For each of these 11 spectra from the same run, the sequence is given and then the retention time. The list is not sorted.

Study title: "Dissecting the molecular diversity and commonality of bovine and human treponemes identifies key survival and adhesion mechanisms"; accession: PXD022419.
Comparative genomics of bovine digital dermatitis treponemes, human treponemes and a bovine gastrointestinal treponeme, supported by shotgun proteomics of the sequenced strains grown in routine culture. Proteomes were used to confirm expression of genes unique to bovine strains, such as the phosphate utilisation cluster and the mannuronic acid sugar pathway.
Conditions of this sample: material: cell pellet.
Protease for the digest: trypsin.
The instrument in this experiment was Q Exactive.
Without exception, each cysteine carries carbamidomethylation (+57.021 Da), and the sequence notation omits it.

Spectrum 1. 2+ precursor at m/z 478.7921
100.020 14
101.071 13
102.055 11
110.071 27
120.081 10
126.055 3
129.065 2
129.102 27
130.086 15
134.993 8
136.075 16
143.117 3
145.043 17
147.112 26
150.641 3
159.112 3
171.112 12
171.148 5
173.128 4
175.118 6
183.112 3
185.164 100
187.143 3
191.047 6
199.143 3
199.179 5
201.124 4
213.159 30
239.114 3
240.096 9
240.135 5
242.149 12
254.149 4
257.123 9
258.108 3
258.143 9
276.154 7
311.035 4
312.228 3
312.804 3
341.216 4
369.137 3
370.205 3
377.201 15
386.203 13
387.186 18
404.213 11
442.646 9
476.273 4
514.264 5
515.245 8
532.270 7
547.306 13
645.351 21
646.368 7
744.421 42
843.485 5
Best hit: IVVLQQEK (firm, 99%)
Peak labels: imm. Q = 101.071 | imm. E = 102.055 | y1-H2O = 129.102 | y1-NH3 = 130.086 | y1 = 147.112 | internal VV-CO = 171.148 | a2 = 185.164 | internal VV = 199.143 | b2 = 213.159 | internal QE-H2O = 240.096 | internal LQ = 242.149 | internal QQ = 257.123 | internal QE = 258.108 | y2-H2O = 258.143 | y2 = 276.154 | b3 = 312.228 | internal VLQ = 341.216 | internal LQQ = 370.205 | y3-H2O = 386.203 | y3-NH3 = 387.186 | y3 = 404.213 | y4-H2O = 514.264 | y4-NH3 = 515.245 | y4 = 532.270 | y5 = 645.351 | y6 = 744.421 | y7 = 843.485
Retention time: 34.6 min

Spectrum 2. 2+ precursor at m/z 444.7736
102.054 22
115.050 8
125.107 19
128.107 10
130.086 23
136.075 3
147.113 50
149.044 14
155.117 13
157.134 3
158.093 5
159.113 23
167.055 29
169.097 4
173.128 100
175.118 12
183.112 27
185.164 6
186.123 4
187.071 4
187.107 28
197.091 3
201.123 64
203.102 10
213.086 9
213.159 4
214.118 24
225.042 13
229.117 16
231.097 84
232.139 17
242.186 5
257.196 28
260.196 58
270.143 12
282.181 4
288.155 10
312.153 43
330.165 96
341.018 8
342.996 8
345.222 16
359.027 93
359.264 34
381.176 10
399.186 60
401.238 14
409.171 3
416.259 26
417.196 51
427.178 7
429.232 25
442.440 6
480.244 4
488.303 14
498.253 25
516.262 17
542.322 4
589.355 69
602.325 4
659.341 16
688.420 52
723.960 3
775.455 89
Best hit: LSVTEVIK (firm, 99%)
Peak labels: imm. E = 102.054 | y1-NH3 = 130.086 | y1 = 147.113 | a2 = 173.128 | b2-H2O = 183.112 | b2 = 201.123 | y2-H2O = 242.186 | y2 = 260.196 | internal SVT-H2O = 270.143 | b3-H2O = 282.181 | internal SVT = 288.155 | internal VTE-H2O = 312.153 | internal VTE = 330.165 | y3 = 359.264 | b4 = 401.238 | internal SVTE = 417.196 | internal VTEV = 429.232 | y4 = 488.303 | y5 = 589.355 | y6 = 688.420 | y7 = 775.455
Retention time: 46.6 min

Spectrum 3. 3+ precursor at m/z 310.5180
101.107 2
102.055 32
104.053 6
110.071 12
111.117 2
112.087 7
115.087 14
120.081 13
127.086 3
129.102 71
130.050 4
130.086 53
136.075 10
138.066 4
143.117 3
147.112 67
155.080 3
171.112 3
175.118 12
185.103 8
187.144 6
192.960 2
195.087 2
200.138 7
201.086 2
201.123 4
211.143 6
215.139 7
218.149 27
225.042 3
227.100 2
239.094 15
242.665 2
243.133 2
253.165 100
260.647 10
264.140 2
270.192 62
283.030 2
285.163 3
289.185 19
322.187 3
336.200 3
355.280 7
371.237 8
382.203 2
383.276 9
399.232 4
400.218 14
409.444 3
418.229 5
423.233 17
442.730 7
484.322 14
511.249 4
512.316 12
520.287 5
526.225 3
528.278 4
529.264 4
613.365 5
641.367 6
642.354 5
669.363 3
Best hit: LRLEEAAK (firm, 99%)
Peak labels: imm. K = 101.107 | imm. E = 102.055 | imm. R-NH3 = 112.087 | b2-NH3++ = 127.086 | y1-H2O = 129.102 | y1-NH3 = 130.086 | y1 = 147.112 | y2-H2O = 200.138 | internal EA = 201.086 | y2-NH3 = 201.123 | internal LE-CO = 215.139 | y2 = 218.149 | internal LE = 243.133 | b2-NH3 = 253.165 | b2 = 270.192 | y3 = 289.185 | a3 = 355.280 | b3 = 383.276 | internal RLE = 399.232 | y4-H2O = 400.218 | y4 = 418.229 | a4 = 484.322 | b4 = 512.316 | internal RLEE = 528.278 | y5-H2O = 529.264
Retention time: 25.8 min

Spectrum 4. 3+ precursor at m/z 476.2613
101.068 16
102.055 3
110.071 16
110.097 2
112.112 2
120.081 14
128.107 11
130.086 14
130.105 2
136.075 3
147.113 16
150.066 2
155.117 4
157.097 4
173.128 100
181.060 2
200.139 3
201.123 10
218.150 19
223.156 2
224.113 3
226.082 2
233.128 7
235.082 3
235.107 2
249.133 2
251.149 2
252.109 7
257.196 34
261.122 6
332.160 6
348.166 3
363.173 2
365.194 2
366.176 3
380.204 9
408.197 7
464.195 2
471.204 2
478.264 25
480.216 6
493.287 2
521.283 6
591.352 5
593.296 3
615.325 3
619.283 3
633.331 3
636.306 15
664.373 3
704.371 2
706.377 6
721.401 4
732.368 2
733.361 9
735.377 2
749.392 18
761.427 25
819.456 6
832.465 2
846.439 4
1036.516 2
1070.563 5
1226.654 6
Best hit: TVGVNHIDIPYAK (firm, 99%)
Peak labels: imm. H = 110.071 | y1-NH3 = 130.086 | imm. Y = 136.075 | y1 = 147.113 | internal VG = 157.097 | a2 = 173.128 | y2-H2O = 200.139 | b2 = 201.123 | y2 = 218.150 | internal HI-CO = 223.156 | internal NH-CO = 224.113 | internal PY-CO = 233.128 | internal YA = 235.107 | internal HI = 251.149 | internal NH = 252.109 | internal PY = 261.122 | internal PYA = 332.160 | internal NHI = 365.194 | internal HID = 366.176 | internal GVNH = 408.197 | y4 = 478.264 | y5 = 591.352 | b7-NH3 = 704.371 | y6 = 706.377 | b7 = 721.401 | y7 = 819.456 | y9 = 1070.563 | y11 = 1226.654
Retention time: 45.9 min

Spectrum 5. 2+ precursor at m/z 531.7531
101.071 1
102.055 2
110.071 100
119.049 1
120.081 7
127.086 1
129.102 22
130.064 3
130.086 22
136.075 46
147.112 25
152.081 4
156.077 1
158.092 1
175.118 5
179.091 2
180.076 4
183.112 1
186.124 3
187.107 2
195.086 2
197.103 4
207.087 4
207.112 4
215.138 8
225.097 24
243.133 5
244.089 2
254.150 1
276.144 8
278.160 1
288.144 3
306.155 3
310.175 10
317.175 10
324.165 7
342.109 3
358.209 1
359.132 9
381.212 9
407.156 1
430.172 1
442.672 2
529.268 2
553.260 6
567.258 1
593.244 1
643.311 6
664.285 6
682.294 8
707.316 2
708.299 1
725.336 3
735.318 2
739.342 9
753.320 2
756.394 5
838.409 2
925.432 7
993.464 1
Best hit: HSVWGDAYK (firm, 99%)
Peak labels: imm. H = 110.071 | y1-H2O = 129.102 | y1-NH3 = 130.086 | imm. Y = 136.075 | y1 = 147.112 | internal SV = 187.107 | a2 = 197.103 | b2-H2O = 207.087 | b2 = 225.097 | b3-H2O = 306.155 | y2 = 310.175 | b3 = 324.165 | internal WGD = 359.132 | y3 = 381.212 | internal GDAY = 407.156 | internal WGDA = 430.172 | y5 = 553.260 | b5 = 567.258 | b6-H2O = 664.285 | b6 = 682.294 | a7 = 725.336 | b7-H2O = 735.318 | y6 = 739.342 | b7 = 753.320 | y7 = 838.409 | y8 = 925.432
Retention time: 33.8 min

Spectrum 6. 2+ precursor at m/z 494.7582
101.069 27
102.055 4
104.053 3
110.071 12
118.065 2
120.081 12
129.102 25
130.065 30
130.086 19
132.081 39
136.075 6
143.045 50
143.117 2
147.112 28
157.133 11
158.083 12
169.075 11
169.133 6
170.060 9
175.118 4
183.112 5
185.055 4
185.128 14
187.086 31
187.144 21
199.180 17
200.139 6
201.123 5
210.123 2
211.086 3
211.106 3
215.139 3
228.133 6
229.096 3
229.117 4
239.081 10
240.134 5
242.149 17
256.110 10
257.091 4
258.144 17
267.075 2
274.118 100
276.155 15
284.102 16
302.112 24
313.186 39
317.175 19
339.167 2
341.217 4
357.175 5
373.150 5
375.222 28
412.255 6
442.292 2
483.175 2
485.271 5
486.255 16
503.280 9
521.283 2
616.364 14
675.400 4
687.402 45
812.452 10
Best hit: DWALQVEK (firm, 99%)
Peak labels: imm. E = 102.055 | y1-H2O = 129.102 | y1-NH3 = 130.086 | y1 = 147.112 | y2-H2O = 258.144 | a2 = 274.118 | y2 = 276.155 | b2-H2O = 284.102 | b2 = 302.112 | internal ALQ = 313.186 | internal QVE-H2O = 339.167 | internal LQV = 341.217 | internal QVE = 357.175 | b3 = 373.150 | y3 = 375.222 | internal ALQV = 412.255 | y4-H2O = 485.271 | y4-NH3 = 486.255 | y4 = 503.280 | y5 = 616.364 | y6 = 687.402
Retention time: 51.5 min

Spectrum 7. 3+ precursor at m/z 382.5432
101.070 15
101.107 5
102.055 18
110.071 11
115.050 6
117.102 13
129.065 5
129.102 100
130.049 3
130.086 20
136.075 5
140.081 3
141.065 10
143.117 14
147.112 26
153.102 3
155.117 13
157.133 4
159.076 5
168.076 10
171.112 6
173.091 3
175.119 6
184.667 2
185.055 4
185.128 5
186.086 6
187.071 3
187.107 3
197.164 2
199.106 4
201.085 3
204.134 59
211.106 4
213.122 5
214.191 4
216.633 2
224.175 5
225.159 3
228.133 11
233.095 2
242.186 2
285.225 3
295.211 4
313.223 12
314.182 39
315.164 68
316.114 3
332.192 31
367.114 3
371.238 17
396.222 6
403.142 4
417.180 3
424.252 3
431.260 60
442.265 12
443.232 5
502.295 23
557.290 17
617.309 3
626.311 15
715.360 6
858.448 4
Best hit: KLAEDSAVQGK (firm, 99%)
Peak labels: imm. Q = 101.070 | a1 = 101.107 | imm. E = 102.055 | y1-H2O = 129.102 | y1-NH3 = 130.086 | internal SA-H2O = 141.065 | internal AV-CO = 143.117 | y1 = 147.112 | internal LA-CO = 157.133 | internal SA = 159.076 | internal AV = 171.112 | internal AE-CO = 173.091 | internal LA = 185.128 | internal QG = 186.086 | y2-NH3 = 187.107 | internal AE = 201.085 | y2 = 204.134 | b4-NH3++ = 213.122 | a2 = 214.191 | b2-H2O = 224.175 | b2-NH3 = 225.159 | internal VQ = 228.133 | b2 = 242.186 | a3 = 285.225 | b3-H2O = 295.211 | b3 = 313.223 | y3-H2O = 314.182 | y3-NH3 = 315.164 | internal AED = 316.114 | y3 = 332.192 | internal AEDS = 403.142 | b4-H2O = 424.252 | y4 = 431.260 | b4 = 442.265 | y5 = 502.295 | b5 = 557.290 | b6-H2O = 626.311 | b7 = 715.360
Retention time: 20.2 min

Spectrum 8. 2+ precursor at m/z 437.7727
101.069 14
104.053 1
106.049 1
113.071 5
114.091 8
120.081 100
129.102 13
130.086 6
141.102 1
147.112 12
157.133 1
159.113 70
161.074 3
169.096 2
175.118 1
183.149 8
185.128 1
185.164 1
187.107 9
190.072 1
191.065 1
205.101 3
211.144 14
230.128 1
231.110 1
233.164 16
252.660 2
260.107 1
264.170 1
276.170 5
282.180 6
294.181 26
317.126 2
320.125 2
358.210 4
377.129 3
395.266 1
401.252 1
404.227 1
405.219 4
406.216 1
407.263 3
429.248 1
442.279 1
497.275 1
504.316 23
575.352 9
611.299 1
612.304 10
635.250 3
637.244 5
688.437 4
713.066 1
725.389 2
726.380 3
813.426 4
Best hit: SVIAPLFK (firm, 99%)
Peak labels: imm. F = 120.081 | y1-H2O = 129.102 | y1-NH3 = 130.086 | y1 = 147.112 | internal IA-CO = 157.133 | a2 = 159.113 | b2-H2O = 169.096 | internal PL-CO = 183.149 | internal IA = 185.128 | b2 = 187.107 | internal PL = 211.144 | y4++ = 252.660 | y2-H2O = 276.170 | b3-H2O = 282.180 | y2 = 294.181 | internal PLF = 358.210 | internal IAPL = 395.266 | y3 = 407.263 | internal APLF = 429.248 | y4 = 504.316 | y5 = 575.352 | y6 = 688.437
Retention time: 54.9 min

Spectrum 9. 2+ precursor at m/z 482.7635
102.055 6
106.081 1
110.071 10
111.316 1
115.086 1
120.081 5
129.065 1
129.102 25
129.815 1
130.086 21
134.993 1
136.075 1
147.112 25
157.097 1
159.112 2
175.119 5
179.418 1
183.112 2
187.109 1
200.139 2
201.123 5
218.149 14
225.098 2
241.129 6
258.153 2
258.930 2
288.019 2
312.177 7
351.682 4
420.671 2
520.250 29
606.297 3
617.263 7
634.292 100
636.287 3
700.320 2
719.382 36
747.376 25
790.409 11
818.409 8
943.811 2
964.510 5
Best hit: TRFDNIAK (firm, 99%)
Peak labels: imm. F = 120.081 | y1-H2O = 129.102 | y1-NH3 = 130.086 | y1 = 147.112 | y2-H2O = 200.139 | y2-NH3 = 201.123 | y2 = 218.149 | b2-NH3 = 241.129 | b2 = 258.153 | b4 = 520.250 | a5 = 606.297 | b5-NH3 = 617.263 | b5 = 634.292 | a6 = 719.382 | b6 = 747.376 | b7 = 818.409
Retention time: 27.2 min

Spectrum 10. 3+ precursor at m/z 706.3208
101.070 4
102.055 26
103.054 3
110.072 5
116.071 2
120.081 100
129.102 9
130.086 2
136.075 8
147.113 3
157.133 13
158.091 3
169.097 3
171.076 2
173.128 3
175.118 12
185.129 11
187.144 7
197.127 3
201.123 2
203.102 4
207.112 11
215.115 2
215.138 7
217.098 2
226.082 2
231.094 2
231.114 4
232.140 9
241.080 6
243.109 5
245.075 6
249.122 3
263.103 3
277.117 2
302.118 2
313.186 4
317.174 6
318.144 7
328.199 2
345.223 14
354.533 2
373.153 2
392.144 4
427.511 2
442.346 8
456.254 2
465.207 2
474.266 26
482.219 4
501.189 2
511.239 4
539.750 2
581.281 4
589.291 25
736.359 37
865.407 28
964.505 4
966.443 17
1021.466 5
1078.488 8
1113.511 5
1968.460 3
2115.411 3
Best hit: IASTMNQEEFTEFDELGR (firm, 99%)
Peak labels: imm. Q = 101.070 | imm. E = 102.055 | imm. F = 120.081 | a2 = 157.133 | y1-NH3 = 158.091 | y1 = 175.118 | b2 = 185.129 | y2-NH3 = 215.115 | y2 = 232.140 | internal NQ = 243.109 | internal DE = 245.075 | internal FT = 249.122 | internal FD = 263.103 | internal EF = 277.117 | y3-NH3 = 328.199 | y3 = 345.223 | internal EFD = 392.144 | y4-H2O = 456.254 | y4 = 474.266 | internal NQEE = 501.189 | y5 = 589.291 | y6 = 736.359 | y7 = 865.407 | y8 = 966.443 | y9 = 1113.511
Retention time: 63.5 min

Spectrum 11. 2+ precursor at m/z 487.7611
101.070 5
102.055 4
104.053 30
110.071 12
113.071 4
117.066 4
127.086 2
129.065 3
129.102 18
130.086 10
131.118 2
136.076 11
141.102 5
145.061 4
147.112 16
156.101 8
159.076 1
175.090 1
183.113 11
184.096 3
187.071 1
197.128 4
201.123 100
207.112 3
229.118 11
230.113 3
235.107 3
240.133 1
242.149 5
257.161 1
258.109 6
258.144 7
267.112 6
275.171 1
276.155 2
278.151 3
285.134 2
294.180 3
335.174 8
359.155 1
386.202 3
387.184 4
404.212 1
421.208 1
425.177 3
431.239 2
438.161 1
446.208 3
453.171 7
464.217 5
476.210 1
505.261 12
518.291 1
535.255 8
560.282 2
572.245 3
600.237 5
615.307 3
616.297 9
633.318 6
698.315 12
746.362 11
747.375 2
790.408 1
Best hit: DIIQTQEK (firm, 99%)
Peak labels: imm. Q = 101.070 | imm. E = 102.055 | y1-H2O = 129.102 | y1-NH3 = 130.086 | y1 = 147.112 | a2 = 201.123 | b2 = 229.118 | internal QT = 230.113 | internal IQ = 242.149 | internal QE = 258.109 | y2-H2O = 258.144 | y2 = 276.155 | internal TQE = 359.155 | y3-H2O = 386.202 | y3-NH3 = 387.184 | y3 = 404.212 | y4 = 505.261 | y5-H2O = 615.307 | y5-NH3 = 616.297 | y5 = 633.318
Apparently also in the isolation window: SGMYAEGMK (2+), giving b2 = 145.061 | y2 = 278.151 | y3 = 335.174 | y4 = 464.217 | y5 = 535.255 | y6 = 698.315
Retention time: 30.9 min